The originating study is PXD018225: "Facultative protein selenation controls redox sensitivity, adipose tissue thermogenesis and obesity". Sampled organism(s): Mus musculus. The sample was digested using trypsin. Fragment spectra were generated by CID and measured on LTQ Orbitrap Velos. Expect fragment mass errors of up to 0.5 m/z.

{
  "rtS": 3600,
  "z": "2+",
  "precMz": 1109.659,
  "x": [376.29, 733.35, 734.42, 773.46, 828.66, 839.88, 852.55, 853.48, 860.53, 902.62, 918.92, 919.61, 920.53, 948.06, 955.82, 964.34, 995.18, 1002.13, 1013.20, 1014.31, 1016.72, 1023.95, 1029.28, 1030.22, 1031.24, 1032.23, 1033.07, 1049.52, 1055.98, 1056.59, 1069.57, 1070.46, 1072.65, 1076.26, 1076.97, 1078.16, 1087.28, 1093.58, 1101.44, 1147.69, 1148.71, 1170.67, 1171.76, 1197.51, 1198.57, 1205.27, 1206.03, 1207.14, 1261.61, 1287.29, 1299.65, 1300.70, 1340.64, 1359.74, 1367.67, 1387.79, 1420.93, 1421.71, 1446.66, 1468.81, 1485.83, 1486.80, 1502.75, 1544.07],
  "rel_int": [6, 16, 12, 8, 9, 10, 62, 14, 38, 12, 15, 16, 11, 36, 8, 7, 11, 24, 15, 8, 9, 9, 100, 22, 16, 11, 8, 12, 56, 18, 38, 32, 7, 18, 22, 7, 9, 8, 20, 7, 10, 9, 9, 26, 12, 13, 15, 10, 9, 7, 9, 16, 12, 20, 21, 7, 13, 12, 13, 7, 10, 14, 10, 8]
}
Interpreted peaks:
376.29 → y1
733.35 → y4
773.46 → b2
919.61 → y6
920.53 → y6 iso1
1147.69 → y8
1170.67 → b6
1171.76 → b6 iso1
1299.65 → b7
1468.81 → b9-NH3
1485.83 → b9
Best hit: [TMT6plex]-WK[TMT6plex]GQLVESVGWNK[TMT6plex]
Reliability: 90%
Mods: a TMT 6/10/11-plex tag on the N-terminus, a TMT 6/10/11-plex tag on K2 and a TMT 6/10/11-plex tag on K13
Species: Mus musculus
Precursor neutral mass: 2217.303 Da
Residues whose order the peaks leave open: W1-K2, G3-L5, S8-V9, G10-N12